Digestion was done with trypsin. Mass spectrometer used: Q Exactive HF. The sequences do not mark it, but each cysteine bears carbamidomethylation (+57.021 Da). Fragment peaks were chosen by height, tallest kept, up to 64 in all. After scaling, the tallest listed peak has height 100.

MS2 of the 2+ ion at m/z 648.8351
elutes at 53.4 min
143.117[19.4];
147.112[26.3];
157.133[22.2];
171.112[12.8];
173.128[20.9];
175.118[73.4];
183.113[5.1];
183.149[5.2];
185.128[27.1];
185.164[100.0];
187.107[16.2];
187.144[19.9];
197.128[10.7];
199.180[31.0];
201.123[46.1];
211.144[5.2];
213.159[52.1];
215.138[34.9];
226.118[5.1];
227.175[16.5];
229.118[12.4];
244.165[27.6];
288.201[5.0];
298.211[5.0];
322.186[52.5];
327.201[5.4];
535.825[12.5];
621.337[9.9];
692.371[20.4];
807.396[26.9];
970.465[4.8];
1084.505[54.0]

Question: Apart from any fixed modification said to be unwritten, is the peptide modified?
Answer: No modifications to list.

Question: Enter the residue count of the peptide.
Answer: Residues: 11.

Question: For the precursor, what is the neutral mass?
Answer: Applying (m/z − 1.00728) × 2 yields 1295.656 Da.

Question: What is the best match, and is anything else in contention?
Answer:
1) IVNYDAIADFR - 99%

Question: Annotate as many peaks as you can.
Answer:
internal AI-CO: 157.133
y1+: 175.118
internal AI: 185.128
a2+: 185.164
b2+: 213.159
y2+: 322.186
b3+: 327.201
y5+: 621.337
y6+: 692.371
y7+: 807.396
y8+: 970.465
y9+: 1084.505

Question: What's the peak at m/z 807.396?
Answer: Ion: y7+. m/z: 807.396. Corresponds to the last 7 residues (DAIADFR), charge 1+.

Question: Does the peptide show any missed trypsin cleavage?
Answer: No, none.